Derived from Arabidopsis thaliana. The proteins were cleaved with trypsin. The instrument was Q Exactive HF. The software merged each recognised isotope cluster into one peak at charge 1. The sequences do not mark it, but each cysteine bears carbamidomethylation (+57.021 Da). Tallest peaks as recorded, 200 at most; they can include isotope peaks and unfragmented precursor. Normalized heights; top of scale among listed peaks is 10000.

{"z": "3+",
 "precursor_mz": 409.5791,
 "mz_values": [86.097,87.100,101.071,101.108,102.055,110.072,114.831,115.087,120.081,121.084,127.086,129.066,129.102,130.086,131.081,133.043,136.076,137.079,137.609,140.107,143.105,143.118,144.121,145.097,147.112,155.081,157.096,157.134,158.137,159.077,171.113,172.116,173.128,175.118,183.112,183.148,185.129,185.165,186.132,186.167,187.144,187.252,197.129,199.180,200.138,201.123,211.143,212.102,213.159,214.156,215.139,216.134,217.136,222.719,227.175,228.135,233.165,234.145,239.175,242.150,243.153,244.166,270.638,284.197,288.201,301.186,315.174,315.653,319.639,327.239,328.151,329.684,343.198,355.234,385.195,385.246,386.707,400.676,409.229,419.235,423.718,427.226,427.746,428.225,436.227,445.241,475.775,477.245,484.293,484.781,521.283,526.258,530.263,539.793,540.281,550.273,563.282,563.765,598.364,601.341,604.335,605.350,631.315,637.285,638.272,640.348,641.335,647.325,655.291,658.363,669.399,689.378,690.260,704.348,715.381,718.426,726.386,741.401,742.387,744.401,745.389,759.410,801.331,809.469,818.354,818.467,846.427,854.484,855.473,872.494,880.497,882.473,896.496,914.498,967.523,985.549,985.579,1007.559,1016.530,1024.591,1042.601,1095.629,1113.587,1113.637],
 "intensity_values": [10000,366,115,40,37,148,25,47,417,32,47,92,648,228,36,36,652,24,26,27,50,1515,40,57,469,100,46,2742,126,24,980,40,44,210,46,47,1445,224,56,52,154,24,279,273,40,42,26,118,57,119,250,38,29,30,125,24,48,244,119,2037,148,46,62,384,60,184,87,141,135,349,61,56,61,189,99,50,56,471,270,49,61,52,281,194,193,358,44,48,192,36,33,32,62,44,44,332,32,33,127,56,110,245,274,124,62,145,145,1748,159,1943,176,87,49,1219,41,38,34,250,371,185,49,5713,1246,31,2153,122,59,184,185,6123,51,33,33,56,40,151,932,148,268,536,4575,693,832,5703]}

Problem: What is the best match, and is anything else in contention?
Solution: IAGLLTGRPNSK (prob. 99%)

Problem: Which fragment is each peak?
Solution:
- 147.112: y1 +K
- 234.145: y2 +S
- 445.241: y4 +PN
- 601.341: y5 +R
- 658.363: y6 +G
- 329.684: y6 2+
- 759.410: y7 +T
- 872.494: y8 +L
- 985.579: y9 +L
- 1042.601: y10 +G
- 1113.637: y11 +A
- 185.129: b2 +IA
- 242.150: b3 +G
- 355.234: b4 +L
- 129.102: y1-H2O
- 130.086: y1-NH3
- 216.134: y2-H2O
- 427.226: y4-H2O
- 640.348: y6-H2O
- 641.335: y6-NH3
- 741.401: y7-H2O
- 742.387: y7-NH3
- 854.484: y8-H2O
- 855.473: y8-NH3
- 427.746: y8-H2O 2+
- 484.781: y9-NH3 2+
- 1024.591: y10-H2O
- 1095.629: y11-H2O
- 157.134: a2
- 214.156: a3
- 327.239: a4
- 101.071: int(AG-CO)
- 129.066: int(AG)
- 131.081: int(TG-CO)
- 143.118: int(GL-CO)
- 159.077: int(TG)
- 171.113: int(GL)
- 187.144: int(LT-CO)
- 197.129: int(LT-H2O)
- 199.180: int(LL-CO)
- 212.102: int(PN)
- 215.139: int(LT)
- 227.175: int(LL)
- 284.197: int(GLL)
- 385.246: int(GLLT)
- 86.097: imm L/I
- 101.108: imm K
- 87.100: imm L/I iso1
- 144.121: int(GL-CO) iso1
- 158.137: a2 iso1
- 172.116: int(GL) iso1
- 186.132: b2 iso1
- 243.153: b3 iso1

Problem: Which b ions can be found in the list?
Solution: b2, b3 and b4.

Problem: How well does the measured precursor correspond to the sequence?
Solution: The m/z should be 409.5787 in theory, so the error is +1.0 ppm.

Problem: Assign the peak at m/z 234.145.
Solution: That peak, m/z 234.145, is y2: the last 2 residues (SK), charge 1+.

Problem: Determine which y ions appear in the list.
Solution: y1, y2, y4, y5, y6, y7, y8, y9, y10 and y11.